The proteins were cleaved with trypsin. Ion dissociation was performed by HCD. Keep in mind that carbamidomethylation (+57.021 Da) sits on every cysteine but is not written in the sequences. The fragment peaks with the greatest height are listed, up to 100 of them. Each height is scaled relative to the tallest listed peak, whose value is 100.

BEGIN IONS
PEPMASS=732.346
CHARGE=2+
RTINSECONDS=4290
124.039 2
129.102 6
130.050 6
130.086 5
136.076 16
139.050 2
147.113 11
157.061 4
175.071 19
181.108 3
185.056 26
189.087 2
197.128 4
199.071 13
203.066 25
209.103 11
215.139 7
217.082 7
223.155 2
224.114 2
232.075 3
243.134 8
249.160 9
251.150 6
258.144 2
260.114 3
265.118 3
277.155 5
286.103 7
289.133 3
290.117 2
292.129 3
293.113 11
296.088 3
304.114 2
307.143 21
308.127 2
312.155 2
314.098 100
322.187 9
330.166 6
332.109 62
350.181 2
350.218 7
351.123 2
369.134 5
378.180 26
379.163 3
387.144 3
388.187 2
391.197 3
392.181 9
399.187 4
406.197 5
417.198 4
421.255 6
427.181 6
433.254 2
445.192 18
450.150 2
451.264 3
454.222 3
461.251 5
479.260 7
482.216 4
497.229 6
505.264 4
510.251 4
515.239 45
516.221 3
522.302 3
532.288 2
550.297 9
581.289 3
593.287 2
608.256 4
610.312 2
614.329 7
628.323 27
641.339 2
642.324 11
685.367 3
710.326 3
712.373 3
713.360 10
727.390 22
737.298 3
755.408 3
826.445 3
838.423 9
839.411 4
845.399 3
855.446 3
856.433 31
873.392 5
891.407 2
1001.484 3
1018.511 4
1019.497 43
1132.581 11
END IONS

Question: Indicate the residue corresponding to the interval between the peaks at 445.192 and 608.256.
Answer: A gap of 163.064 fits tyrosine (Y), residue mass 163.063.

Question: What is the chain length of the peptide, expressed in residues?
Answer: Residue count: 12.

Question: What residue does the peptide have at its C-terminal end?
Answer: Lysine, i.e. K.

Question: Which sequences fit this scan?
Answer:
1) DSELYQ(deam)VLHACK (prob. 0.99)

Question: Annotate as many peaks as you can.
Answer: y1-H2O at 129.102, y1-NH3 at 130.086, Y immonium at 136.076, y1 at 147.113, a2 at 175.071, int(HA-CO) at 181.108, b2-H2O at 185.056, int(SE-CO) at 189.087, int(SE-H2O) at 199.071, b2 at 203.066, int(HA) at 209.103, int(EL-CO) at 215.139, int(SE) at 217.082, int(LH-CO) at 223.155, int(AC) at 232.075, int(EL) at 243.134, int(LY-CO) at 249.160, int(LH) at 251.150, int(YQ(deam)-CO) at 265.118, int(LY) at 277.155, y2-H2O at 289.133, y2-NH3 at 290.117, int(YQ(deam)) at 293.113, a3 at 304.114, y2 at 307.143, int(SEL-H2O) at 312.155, b3-H2O at 314.098, int(LHA) at 322.187, int(SEL) at 330.166, b3 at 332.109, int(VLH) at 350.218, int(HAC) at 369.134, y3 at 378.180, int(ELY-H2O) at 388.187, int(YQ(deam)V) at 392.181, int(ELY) at 406.197, a4 at 417.198, int(VLHA) at 421.255, b4-H2O at 427.181, b4 at 445.192, int(Q(deam)VLH) at 479.260, int(LHAC) at 482.216, y4-H2O at 497.229, int(LYQ(deam)V) at 505.264, y8++ at 510.251, y4 at 515.239, b5 at 608.256, y5 at 628.323, y6 at 727.390, b6 at 737.298, y7-NH3 at 839.411, y7 at 856.433, y8 at 1019.497, y9 at 1132.581

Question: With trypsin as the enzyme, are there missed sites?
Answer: None were missed.